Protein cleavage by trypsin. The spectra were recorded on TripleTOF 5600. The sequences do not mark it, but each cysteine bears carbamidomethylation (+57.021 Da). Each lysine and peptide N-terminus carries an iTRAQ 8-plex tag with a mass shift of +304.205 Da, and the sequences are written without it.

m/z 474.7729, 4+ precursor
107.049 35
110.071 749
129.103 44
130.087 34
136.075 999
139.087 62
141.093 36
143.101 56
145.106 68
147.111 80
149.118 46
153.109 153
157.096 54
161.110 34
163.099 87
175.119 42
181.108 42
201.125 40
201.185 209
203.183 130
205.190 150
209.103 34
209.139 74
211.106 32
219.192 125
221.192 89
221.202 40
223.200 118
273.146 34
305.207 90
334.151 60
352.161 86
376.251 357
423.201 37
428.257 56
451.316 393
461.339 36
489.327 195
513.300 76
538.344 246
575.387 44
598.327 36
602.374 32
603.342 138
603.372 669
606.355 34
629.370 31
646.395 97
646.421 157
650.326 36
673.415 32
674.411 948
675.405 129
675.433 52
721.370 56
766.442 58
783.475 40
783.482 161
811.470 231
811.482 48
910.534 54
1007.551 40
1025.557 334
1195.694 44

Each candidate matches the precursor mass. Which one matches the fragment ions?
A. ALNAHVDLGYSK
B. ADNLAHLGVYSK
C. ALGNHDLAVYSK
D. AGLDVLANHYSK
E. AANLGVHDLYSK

Answer: A
Tally of matched b and y ions: 10 for A, 5 for B, 6 for C, 4 for D and 5 for E.

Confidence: 99%
Annotation:
y1 +K: 451.32
y2 +S: 538.34
b1 +A: 376.25
b2 +L: 489.33
b3 +N: 603.37
b4 +A: 674.41
b5 +H: 811.47
b6 +V: 910.53
b7 +D: 1025.56
b9 +LG: 1195.69
b9²⁺: 598.33
b7-H2O: 1007.55
a2: 461.34
a3: 575.39
a5: 783.48
int. AH-CO: 181.11
int. AH: 209.10
int. HVD: 352.16
imm. H: 110.07
imm. Y: 136.08